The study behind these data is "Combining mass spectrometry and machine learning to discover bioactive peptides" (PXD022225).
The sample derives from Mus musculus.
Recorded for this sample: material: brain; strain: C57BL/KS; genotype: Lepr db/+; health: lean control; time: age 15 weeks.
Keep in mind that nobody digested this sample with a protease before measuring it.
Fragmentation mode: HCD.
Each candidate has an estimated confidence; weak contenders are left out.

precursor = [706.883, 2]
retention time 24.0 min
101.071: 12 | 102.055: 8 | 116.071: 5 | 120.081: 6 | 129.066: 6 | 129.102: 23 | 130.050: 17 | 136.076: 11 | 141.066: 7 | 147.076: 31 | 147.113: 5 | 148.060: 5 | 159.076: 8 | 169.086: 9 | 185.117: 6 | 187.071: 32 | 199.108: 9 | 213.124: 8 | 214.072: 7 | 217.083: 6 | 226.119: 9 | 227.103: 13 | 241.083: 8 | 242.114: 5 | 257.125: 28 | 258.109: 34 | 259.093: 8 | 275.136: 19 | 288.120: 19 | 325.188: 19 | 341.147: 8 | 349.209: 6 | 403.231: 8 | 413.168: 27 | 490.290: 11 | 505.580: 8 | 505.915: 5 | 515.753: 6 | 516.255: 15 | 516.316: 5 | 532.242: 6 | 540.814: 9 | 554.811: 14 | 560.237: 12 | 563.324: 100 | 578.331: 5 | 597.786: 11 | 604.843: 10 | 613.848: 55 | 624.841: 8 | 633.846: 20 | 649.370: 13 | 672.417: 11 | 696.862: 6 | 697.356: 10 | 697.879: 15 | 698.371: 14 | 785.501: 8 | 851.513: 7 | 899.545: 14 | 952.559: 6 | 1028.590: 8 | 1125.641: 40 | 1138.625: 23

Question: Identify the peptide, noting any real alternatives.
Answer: ADTPENLRLKQQ
Assignment confidence: near certain, 99%

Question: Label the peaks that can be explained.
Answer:
mz,ion
101.071,imm. Q
102.055,imm. E
129.066,y1-H2O
130.050,y1-NH3
147.076,y1
159.076,a2
187.071,b2
199.108,TP internal
217.083,DT internal
227.103,PE internal
257.125,y2-H2O
258.109,y2-NH3
275.136,y2
288.120,b3
341.147,PEN internal
403.231,y3
516.316,y4
554.811,y9-NH3++
563.324,y9++
604.843,y10-H2O++
613.848,y10++
624.841,b11-H2O++
633.846,b11++
672.417,y5
697.879,precursor-H2O++
698.371,precursor-NH3++
785.501,y6
899.545,y7
1028.590,y8
1125.641,y9
1138.625,b10

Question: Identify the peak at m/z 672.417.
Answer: m/z 672.417 is due to y5, that is, the last 5 residues (RLKQQ), charge 1+.